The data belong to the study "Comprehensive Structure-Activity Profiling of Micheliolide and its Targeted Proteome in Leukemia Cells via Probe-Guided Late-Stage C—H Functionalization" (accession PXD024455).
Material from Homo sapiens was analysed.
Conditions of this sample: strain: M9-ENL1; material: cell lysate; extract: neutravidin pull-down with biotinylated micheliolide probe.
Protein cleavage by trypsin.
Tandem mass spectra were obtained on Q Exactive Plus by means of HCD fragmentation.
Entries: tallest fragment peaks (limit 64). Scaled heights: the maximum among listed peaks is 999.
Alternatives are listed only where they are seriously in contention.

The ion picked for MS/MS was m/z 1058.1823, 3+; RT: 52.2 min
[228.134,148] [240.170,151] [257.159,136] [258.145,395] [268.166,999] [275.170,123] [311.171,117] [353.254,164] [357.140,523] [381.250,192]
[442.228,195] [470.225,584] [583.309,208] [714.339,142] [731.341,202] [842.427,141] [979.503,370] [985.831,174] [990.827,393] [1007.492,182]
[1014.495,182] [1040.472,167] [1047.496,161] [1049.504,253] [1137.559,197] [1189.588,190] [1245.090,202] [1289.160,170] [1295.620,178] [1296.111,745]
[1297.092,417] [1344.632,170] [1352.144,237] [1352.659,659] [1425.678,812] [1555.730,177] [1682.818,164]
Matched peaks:
275.170  y2
979.503  y7
1425.678  y11
1682.818  y13
1137.559  y18++
1245.090  y20++
1295.620  y21++
1352.144  y22++
990.827  y25+++
357.140  b4
470.225  b5
583.309  b6
257.159  y2-H2O
258.145  y2-NH3
442.228  a5
268.166  internal PGL
381.250  internal PGLL
Rank 1: SDPGLLTNTMDVFVKEPSFDWKNFEQK (prob. 90%)
Calculated monoisotopic mass: 3171.5223 Da
Matched intensity: 56%
Cleavages seen: 10 of 26
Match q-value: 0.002
Taxon: Homo sapiens
Order not fixed by the main ion series: S1-D2, P3-G4, N8-T9, M10-V14, K15-E16, P17-D20, W21-E25, Q26-K27